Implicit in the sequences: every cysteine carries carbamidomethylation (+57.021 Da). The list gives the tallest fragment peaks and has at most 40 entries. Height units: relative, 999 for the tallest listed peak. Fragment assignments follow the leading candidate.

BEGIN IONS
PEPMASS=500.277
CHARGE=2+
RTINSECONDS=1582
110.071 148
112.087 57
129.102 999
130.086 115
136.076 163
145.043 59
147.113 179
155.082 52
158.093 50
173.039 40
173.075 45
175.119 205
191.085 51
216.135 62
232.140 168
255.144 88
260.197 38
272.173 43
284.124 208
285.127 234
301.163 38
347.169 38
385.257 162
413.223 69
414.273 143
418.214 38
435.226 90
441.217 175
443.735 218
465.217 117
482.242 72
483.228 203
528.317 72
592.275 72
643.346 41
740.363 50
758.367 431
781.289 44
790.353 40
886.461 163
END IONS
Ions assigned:
y1 +K 147.11
y2 +L 260.20
y4 +PG 414.27
y5 +N 528.32
y6 +D 643.35
y7 +D 758.37
y8 +K 886.46
y8²⁺ 443.74
b7 740.36
y1-H2O 129.10
y1-NH3 130.09
y8-NH3²⁺ 435.23
b5-NH3²⁺ 285.13
b8-H2O²⁺ 418.21
Candidates, best first:
- IKDDNPGLK (99%)
Mods: none | Chemical formula: C43H74N12O15 | Bond coverage: 7 of 8 | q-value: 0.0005 | Protein match: HMG box domain-containing protein (A0A8R2ANY9) | Position in protein: 23-31 | Species: Bombyx mori

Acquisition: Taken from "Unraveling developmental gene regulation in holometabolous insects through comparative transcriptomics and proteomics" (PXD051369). Sample origin: Bombyx mori. Experimental condition: material: whole animal; time: egg, freshly laid (white); stage: egg. Proteolytic enzyme: trypsin. Fragmentation: HCD; instrument: Orbitrap Exploris 480.